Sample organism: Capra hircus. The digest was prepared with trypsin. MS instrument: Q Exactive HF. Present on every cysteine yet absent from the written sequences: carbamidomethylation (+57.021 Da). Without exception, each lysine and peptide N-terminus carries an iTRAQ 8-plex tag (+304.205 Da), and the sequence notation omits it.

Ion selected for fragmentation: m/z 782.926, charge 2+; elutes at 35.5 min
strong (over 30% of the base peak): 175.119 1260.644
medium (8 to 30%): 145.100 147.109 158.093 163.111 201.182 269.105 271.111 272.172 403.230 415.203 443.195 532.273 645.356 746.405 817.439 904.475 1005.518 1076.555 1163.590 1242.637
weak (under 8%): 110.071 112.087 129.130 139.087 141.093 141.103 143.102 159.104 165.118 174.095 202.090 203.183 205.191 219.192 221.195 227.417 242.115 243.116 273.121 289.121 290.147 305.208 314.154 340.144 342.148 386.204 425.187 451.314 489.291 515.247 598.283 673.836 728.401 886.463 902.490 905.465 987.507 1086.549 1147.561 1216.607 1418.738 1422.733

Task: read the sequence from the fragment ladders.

Neutral precursor mass: 1563.837 Da, from m/z 782.926 at charge 2+.

Reading from the C-terminal end, the y series starts at water plus a proton (19.018):
y1 175.119: +156.101 = R
y2 290.147: +115.028 = D
y3 403.230: +113.083 = L/I
y4 532.273: +129.043 = E
y5 645.356: +113.083 = L/I
y6 746.405: +101.049 = T
y7 817.439: +71.034 = A
y8 904.475: +87.036 = S
y9 1005.518: +101.043 = T
y10 1076.555: +71.037 = A
y11 1163.590: +87.035 = S
Taking the last y ion from MH+ leaves 401.25 = P with the terminal +304.21

The matching sequence is PSATSATLELDR, which has a calculated mass of 1563.841 Da. The steps do not tell L from I, so the letters chosen there are not shown by the ladders.

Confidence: almost certain, 99%
Fragment assignments:
y1: 175.12
y6: 746.41
y7: 817.44
y8: 904.48
y10: 1076.56
y5: 645.36
y3: 403.23
y4: 532.27
y11: 1163.59
y9: 1005.52
y1-NH3: 158.09
y2-NH3: 273.12
y2: 290.15
imm. R-NH3: 112.09
y9-H2O: 987.51
y8-H2O: 886.46
y3-NH3: 386.20
b2: 489.29
b7-H2O: 902.49
y4-NH3: 515.25
y6-H2O: 728.40